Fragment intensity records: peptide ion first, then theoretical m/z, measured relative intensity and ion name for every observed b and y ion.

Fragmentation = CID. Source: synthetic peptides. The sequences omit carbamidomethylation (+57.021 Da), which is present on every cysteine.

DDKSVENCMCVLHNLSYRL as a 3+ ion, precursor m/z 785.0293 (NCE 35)
1702.698/1 <b(14)>
1679.781/1 <y(13)>
1588.655/2 <b(13)>
1565.739/1 <y(12)>
1451.596/28 <b(12)>
1405.708/13 <y(11)>
1338.512/26 <b(11)>
1274.667/32 <y(10)>
1239.444/16 <b(10)>
1119.527/10 <y(18)²⁺>
1114.637/42 <y(9)>
1111.493/27 <b(18)²⁺>
1079.413/18 <b(9)>
1033.442/25 <b(17)²⁺>
1015.568/134 <y(8)>
997.966/1000 <y(16)²⁺>
954.450/366 <y(15)²⁺>
951.911/34 <b(16)²⁺>
948.373/31 <b(8)>
908.395/37 <b(15)²⁺>
904.916/238 <y(14)²⁺>
902.484/282 <y(7)>
851.853/42 <b(14)²⁺>
840.394/292 <y(13)²⁺>
794.831/22 <b(13)²⁺>
788.342/4 <b(7)>
765.425/281 <y(6)>
726.302/19 <b(12)²⁺>
703.358/102 <y(11)²⁺>
674.299/62 <b(6)>
651.382/123 <y(5)>
637.837/51 <y(10)²⁺>
620.226/20 <b(10)²⁺>
557.822/36 <y(9)²⁺>
545.257/33 <b(5)>
540.210/22 <b(9)²⁺>
538.298/124 <y(4)>
508.288/25 <y(8)²⁺>
474.690/11 <b(8)²⁺>
451.746/115 <y(7)²⁺>
446.188/55 <b(4)>
383.216/9 <y(6)²⁺>
359.156/28 <b(3)>
337.653/2 <b(6)²⁺>
326.195/4 <y(5)²⁺>
288.203/10 <y(2)>
273.132/1 <b(5)²⁺>
231.061/1 <b(2)>
226.137/12 <y(3)²⁺>

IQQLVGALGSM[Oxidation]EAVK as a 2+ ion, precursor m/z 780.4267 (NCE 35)
1446.762/1 <y(14)>
1413.741/208 <b(14)>
1318.703/109 <y(13)>
1314.672/82 <b(13)>
1243.635/35 <b(12)>
1190.645/105 <y(12)>
1114.593/37 <b(11)>
1077.561/319 <y(11)>
978.492/1000 <y(10)>
967.557/42 <b(10)>
921.471/174 <y(9)>
880.525/122 <b(9)>
850.434/301 <y(8)>
823.504/463 <b(8)>
737.350/853 <y(7)>
723.885/49 <y(14)²⁺>
710.420/170 <b(7)>
680.328/205 <y(6)>
659.855/163 <y(13)²⁺>
639.382/79 <b(6)>
595.826/5 <y(12)²⁺>
593.296/80 <y(5)>
582.361/314 <b(5)>
539.284/10 <y(11)²⁺>
489.750/6 <y(10)²⁺>
483.293/114 <b(4)>
461.239/7 <y(9)²⁺>
446.261/47 <y(4)>
370.208/102 <b(3)>
369.179/6 <y(7)²⁺>
317.218/22 <y(3)>
246.181/20 <y(2)>
242.150/45 <b(2)>

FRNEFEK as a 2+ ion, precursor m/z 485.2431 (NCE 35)
823.373/1000 <b(6)>
822.410/13 <y(6)>
694.331/387 <b(5)>
666.309/95 <y(5)>
552.266/18 <y(4)>
547.262/375 <b(4)>
423.224/210 <y(3)>
418.220/30 <b(3)>
412.190/53 <b(6)²⁺>
411.709/53 <y(6)²⁺>
347.669/24 <b(5)²⁺>
333.658/61 <y(5)²⁺>
304.177/44 <b(2)>
276.155/49 <y(2)>
274.135/4 <b(4)²⁺>
147.113/93 <y(1)>

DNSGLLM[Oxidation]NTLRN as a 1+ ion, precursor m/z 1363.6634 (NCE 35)
1248.636/1000 <y(11)>
1231.610/399 <b(11)>
1134.594/40 <y(10)>
1075.509/9 <b(10)>
1047.562/19 <y(9)>
990.540/10 <y(8)>
962.425/1 <b(9)>
877.456/2 <y(7)>
861.377/8 <b(8)>
764.372/2 <y(6)>
747.334/7 <b(7)>
600.299/14 <b(6)>
503.294/6 <y(4)>
487.215/6 <b(5)>
402.246/4 <y(3)>

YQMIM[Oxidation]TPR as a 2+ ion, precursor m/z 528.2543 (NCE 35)
892.438/9 <y(7)>
881.390/2 <b(7)>
784.337/20 <b(6)>
764.379/1000 <y(6)>
683.289/35 <b(5)>
633.339/261 <y(5)>
536.254/18 <b(4)>
520.255/169 <y(4)>
446.723/46 <y(7)²⁺>
423.170/115 <b(3)>
382.693/13 <y(6)²⁺>
373.219/69 <y(3)>
317.173/3 <y(5)²⁺>
292.129/429 <b(2)>
272.172/33 <y(2)>
175.119/11 <y(1)>

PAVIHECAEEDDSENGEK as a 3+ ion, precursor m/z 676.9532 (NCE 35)
1753.697/1 <b(16)>
1648.603/1 <y(14)>
1511.544/21 <y(13)>
1453.590/2 <b(13)>
1382.501/42 <y(12)>
1366.558/19 <b(12)>
1251.531/20 <b(11)>
1222.471/113 <y(11)>
1151.433/210 <y(10)>
1136.504/75 <b(10)>
1022.391/686 <y(9)>
1007.461/310 <b(9)>
966.400/572 <y(17)²⁺>
941.873/114 <b(17)²⁺>
930.881/1000 <y(16)²⁺>
893.348/922 <y(8)>
881.347/318 <y(15)²⁺>
878.419/315 <b(8)>
877.352/71 <b(16)²⁺>
848.841/86 <b(15)²⁺>
824.805/294 <y(14)²⁺>
807.382/140 <b(7)>
791.820/58 <b(14)²⁺>
778.321/583 <y(7)>
756.276/109 <y(13)²⁺>
727.299/79 <b(13)²⁺>
691.754/33 <y(12)²⁺>
683.783/51 <b(12)²⁺>
663.294/499 <y(6)>
647.351/192 <b(6)>
626.269/640 <b(11)²⁺>
576.262/218 <y(5)>
576.220/218 <y(10)²⁺>
568.756/442 <b(10)²⁺>
518.309/331 <b(5)>
511.699/23 <y(9)²⁺>
504.234/832 <b(9)²⁺>
447.220/245 <y(4)>
447.178/245 <y(8)²⁺>
439.713/172 <b(8)²⁺>
404.195/256 <b(7)²⁺>
389.664/17 <y(7)²⁺>
381.250/87 <b(4)>
333.177/100 <y(3)>
332.151/22 <y(6)²⁺>
324.179/126 <b(6)²⁺>
276.155/23 <y(2)>
268.166/139 <b(3)>
259.658/57 <b(5)²⁺>
224.114/11 <y(4)²⁺>

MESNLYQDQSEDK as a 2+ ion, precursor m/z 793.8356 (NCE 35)
1455.623/16 <y(12)>
1440.558/52 <b(12)>
1326.581/222 <y(11)>
1325.531/56 <b(11)>
1239.549/105 <y(10)>
1196.489/22 <b(10)>
1125.506/255 <y(9)>
1109.457/48 <b(9)>
1012.422/1000 <y(8)>
981.398/127 <b(8)>
866.371/63 <b(7)>
849.358/512 <y(7)>
738.313/101 <b(6)>
728.315/69 <y(12)²⁺>
721.300/436 <y(6)>
663.794/106 <y(11)²⁺>
620.278/9 <y(10)²⁺>
606.273/149 <y(5)>
575.249/178 <b(5)>
563.257/11 <y(9)²⁺>
506.715/2 <y(8)²⁺>
478.214/130 <y(4)>
462.165/46 <b(4)>
425.183/4 <y(7)²⁺>
391.182/21 <y(3)>
361.154/1 <y(6)²⁺>
348.122/36 <b(3)>
262.140/40 <y(2)>
261.090/46 <b(2)>

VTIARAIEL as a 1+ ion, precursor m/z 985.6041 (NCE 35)
886.536/12 <y(8)>
854.509/1000 <b(8)>
785.488/44 <y(7)>
725.467/147 <b(7)>
672.404/49 <y(6)>
612.383/88 <b(6)>
601.367/33 <y(5)>
541.346/245 <b(5)>
445.266/2 <y(4)>
385.245/24 <b(4)>
374.229/1 <y(3)>
314.207/10 <b(3)>

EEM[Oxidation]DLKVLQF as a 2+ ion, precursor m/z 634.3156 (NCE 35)
1138.581/6 <y(9)>
1102.545/86 <b(9)>
1009.539/72 <y(8)>
974.486/392 <b(8)>
862.503/140 <y(7)>
861.402/111 <b(7)>
762.334/167 <b(6)>
747.476/91 <y(6)>
634.392/6 <y(5)>
634.239/6 <b(5)>
569.794/24 <y(9)²⁺>
551.776/1000 <b(9)²⁺>
521.155/59 <b(4)>
506.297/227 <y(4)>
505.273/230 <y(8)²⁺>
487.747/141 <b(8)²⁺>
431.755/13 <y(7)²⁺>
407.229/162 <y(3)>
406.128/51 <b(3)>
374.242/29 <y(6)²⁺>
294.145/275 <y(2)>
259.092/43 <b(2)>

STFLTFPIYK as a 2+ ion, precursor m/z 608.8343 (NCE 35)
1129.629/1 <y(9)>
1070.556/48 <b(9)>
1028.582/273 <y(8)>
907.492/39 <b(8)>
881.513/417 <y(7)>
794.408/5 <b(7)>
768.429/1000 <y(6)>
697.356/138 <b(6)>
667.381/830 <y(5)>
565.318/14 <y(9)²⁺>
550.287/328 <b(5)>
520.313/410 <y(4)>
514.794/717 <y(8)²⁺>
449.239/315 <b(4)>
441.260/1 <y(7)²⁺>
423.260/12 <y(3)>
336.155/227 <b(3)>
310.176/68 <y(2)>
189.087/49 <b(2)>

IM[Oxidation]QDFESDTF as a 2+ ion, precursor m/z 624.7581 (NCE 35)
1083.430/332 <b(9)>
988.389/5 <y(8)>
982.382/176 <b(8)>
867.355/126 <b(7)>
860.331/32 <y(7)>
780.323/1000 <b(6)>
745.304/47 <y(6)>
651.281/352 <b(5)>
598.235/357 <y(5)>
504.212/59 <b(4)>
469.193/493 <y(4)>
389.185/28 <b(3)>
382.161/52 <y(3)>
267.134/125 <y(2)>
261.127/15 <b(2)>

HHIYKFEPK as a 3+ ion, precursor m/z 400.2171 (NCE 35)
955.478/13 <b(7)>
924.519/6 <y(7)>
826.436/3 <b(6)>
811.435/30 <y(6)>
679.367/66 <b(5)>
648.372/67 <y(5)>
551.273/209 <b(4)>
531.293/241 <y(8)²⁺>
526.769/143 <b(8)²⁺>
520.277/271 <y(4)>
478.243/1000 <b(7)²⁺>
462.763/119 <y(7)²⁺>
413.722/62 <b(6)²⁺>
406.221/33 <y(6)²⁺>
388.209/531 <b(3)>
373.208/124 <y(3)>
340.187/99 <b(5)²⁺>
324.689/40 <y(5)²⁺>
276.140/44 <b(4)²⁺>
275.125/161 <b(2)>
260.642/68 <y(4)²⁺>
244.166/708 <y(2)>
194.608/8 <b(3)²⁺>
187.108/7 <y(3)²⁺>
147.113/68 <y(1)>
138.066/12 <b(2)²⁺>

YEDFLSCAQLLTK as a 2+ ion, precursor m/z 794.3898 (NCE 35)
1441.667/55 <b(12)>
1424.709/17 <y(12)>
1340.619/133 <b(11)>
1295.666/216 <y(11)>
1227.535/107 <b(10)>
1180.639/107 <y(10)>
1114.451/86 <b(9)>
1033.571/305 <y(9)>
986.392/51 <b(8)>
920.487/1000 <y(8)>
915.355/39 <b(7)>
833.455/216 <y(7)>
755.325/72 <b(6)>
712.858/5 <y(12)²⁺>
673.424/123 <y(6)>
668.293/303 <b(5)>
648.337/20 <y(11)²⁺>
602.387/100 <y(5)>
590.823/8 <y(10)²⁺>
555.209/64 <b(4)>
517.289/5 <y(9)²⁺>
474.329/134 <y(4)>
460.747/3 <y(8)²⁺>
408.140/151 <b(3)>
361.245/80 <y(3)>
337.216/1 <y(6)²⁺>
293.113/72 <b(2)>
248.160/52 <y(2)>